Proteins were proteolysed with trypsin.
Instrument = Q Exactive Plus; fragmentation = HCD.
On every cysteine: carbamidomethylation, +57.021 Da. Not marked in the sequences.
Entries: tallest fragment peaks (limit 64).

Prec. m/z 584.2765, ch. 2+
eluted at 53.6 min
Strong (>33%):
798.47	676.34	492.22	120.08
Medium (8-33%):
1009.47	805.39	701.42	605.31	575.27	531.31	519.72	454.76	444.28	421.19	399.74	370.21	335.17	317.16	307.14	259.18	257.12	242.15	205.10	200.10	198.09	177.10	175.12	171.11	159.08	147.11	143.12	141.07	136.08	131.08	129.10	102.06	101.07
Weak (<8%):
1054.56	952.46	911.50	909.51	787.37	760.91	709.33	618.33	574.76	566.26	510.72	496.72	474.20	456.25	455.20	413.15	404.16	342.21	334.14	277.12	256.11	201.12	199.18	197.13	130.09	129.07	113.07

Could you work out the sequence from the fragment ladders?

In neutral form, the 2+ precursor at m/z 584.2765 has a mass of 1166.538 Da.

The y series goes from the C-terminus, and its starting value is water plus a proton (19.018):
y1 147.11: +128.09 = K
y2 307.14: +160.03 = C(+57.02)
y3 421.19: +114.05 = N
y4 492.22: +71.03 = A
y5 605.31: +113.09 = L/I
y7 805.39: +200.08 = a gap, perhaps A + E
y8 952.46: +147.07 = F
y9 1009.47: +57.01 = G
From the last y ion up to MH+: 158.08 = a gap, perhaps A + S, or G + T

Combined: <158.08>GF<200.08>LANCK. These steps give only the mass of each gap. L stands for leucine or isoleucine, which have the same mass.

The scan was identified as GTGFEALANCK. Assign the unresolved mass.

158.08 = GT (calculated 158.069)
200.08 = EA (calculated 200.080)
The whole peptide comes to 1166.539 Da, against 1166.538 measured.

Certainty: 99%
Peak assignments: immonium E 102.06, immonium F 120.08, y1-H2O 129.10, y1-NH3 130.09, a2 131.08, b2-H2O 141.07, y1 147.11, b2 159.08, b3-H2O 198.09, y2 307.14, internal GFE 334.14, internal ALAN 370.21, y3-NH3 404.16, y3 421.19, b5-H2O 474.20, y4 492.22, y9-NH3²⁺ 496.72, precursor-H2O²⁺ 575.27, y5 605.31, y7-H2O 787.37, y7 805.39, y8 952.46, y9 1009.47